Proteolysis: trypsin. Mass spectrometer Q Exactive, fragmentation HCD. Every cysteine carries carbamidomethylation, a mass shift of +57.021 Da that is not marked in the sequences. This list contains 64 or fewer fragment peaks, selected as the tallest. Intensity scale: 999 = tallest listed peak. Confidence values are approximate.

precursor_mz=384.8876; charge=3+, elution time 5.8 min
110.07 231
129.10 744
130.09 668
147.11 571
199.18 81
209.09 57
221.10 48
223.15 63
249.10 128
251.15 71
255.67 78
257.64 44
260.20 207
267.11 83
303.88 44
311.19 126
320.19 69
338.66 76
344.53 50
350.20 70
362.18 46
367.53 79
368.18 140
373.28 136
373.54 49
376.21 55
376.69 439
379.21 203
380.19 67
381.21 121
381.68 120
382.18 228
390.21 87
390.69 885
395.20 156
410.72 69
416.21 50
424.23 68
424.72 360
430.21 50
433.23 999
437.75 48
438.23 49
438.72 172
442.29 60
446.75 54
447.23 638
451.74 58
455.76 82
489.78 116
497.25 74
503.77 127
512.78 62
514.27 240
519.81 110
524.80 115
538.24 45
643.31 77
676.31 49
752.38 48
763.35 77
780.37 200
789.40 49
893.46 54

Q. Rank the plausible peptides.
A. NKRDEHLLK
Confidence: high, 99%

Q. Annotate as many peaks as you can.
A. 390.69 [b6++], 129.10 [y1-H2O], 130.09 [y1-NH3], 447.23 [b7++], 147.11 [y1], 514.27 [b4], 110.07 [imm. H], 382.18 [b6-NH3++], 260.20 [y2], 379.21 [precursor-NH3+++], 780.37 [b6], 438.72 [b7-NH3++], 373.28 [y3], 249.10 [int(EH-H2O)], 503.77 [b8++], 311.19 [y5-H2O++], 381.68 [b6-H2O++], 519.81 [y8++], 267.11 [int(EH)], 455.76 [y7++], 255.67 [y4++], 763.35 [b6-NH3], 643.31 [b5], 497.25 [b4-NH3], 251.15 [int(HL)], 320.19 [y5++], 380.19 [int(EHL)], 223.15 [int(HL-CO)], 446.75 [y7-H2O++], 893.46 [b7], 438.23 [b7-H2O++], 752.38 [a6], 362.18 [int(EHL-H2O)], 538.24 [int(RDEH)], 257.64 [b4++]

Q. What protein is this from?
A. Importin subunit alpha-3 (KPNA4, O00629), residues 39 to 47; number of other genes with the same peptide: 1.

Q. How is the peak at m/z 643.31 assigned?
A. Ion: b5. m/z: 643.31. Corresponds to the first 5 residues (NKRDE), charge 1+.